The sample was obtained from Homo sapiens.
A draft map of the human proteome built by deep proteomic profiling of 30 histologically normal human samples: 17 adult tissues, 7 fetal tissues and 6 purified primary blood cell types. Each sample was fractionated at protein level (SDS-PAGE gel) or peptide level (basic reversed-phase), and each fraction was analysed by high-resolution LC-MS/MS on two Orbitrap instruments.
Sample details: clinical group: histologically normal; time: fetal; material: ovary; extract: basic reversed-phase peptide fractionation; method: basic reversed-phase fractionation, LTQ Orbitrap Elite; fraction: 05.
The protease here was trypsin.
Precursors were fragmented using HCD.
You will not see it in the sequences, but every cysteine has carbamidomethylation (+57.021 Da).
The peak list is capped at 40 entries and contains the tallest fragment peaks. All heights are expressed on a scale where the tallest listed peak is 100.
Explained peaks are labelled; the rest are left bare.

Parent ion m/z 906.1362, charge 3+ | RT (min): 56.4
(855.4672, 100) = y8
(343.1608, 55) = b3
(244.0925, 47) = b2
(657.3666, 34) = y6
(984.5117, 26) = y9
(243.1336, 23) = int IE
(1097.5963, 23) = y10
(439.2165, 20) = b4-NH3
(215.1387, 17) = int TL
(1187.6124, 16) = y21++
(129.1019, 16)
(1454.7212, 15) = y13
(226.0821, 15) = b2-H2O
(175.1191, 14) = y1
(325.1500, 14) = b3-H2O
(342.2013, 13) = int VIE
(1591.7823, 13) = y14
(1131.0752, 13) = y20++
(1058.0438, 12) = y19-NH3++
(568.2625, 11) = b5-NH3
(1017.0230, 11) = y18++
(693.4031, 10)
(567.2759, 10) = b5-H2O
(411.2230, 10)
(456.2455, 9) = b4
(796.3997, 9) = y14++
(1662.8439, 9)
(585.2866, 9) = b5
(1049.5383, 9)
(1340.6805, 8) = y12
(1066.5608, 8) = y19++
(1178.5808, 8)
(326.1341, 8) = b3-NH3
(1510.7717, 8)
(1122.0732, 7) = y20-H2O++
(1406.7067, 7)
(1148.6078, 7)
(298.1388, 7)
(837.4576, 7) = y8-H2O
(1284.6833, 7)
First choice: QDVIEVIEKAHNNELEPTPGNTLR
Confidence: 0.99
Alternative assignments: nothing close
Molecular formula: C116H190N34O41
Matched intensity: 85%
Protein match: DNA-directed RNA polymerase II subunit RPB1 (POLR2A, P24928)
Protein positions: 711-734
Precursor neutral mass: 2715.387 Da
Order not fixed by the main ion series: Q1-D2, I7-A10, N13-E14, P17-T18, P19-L23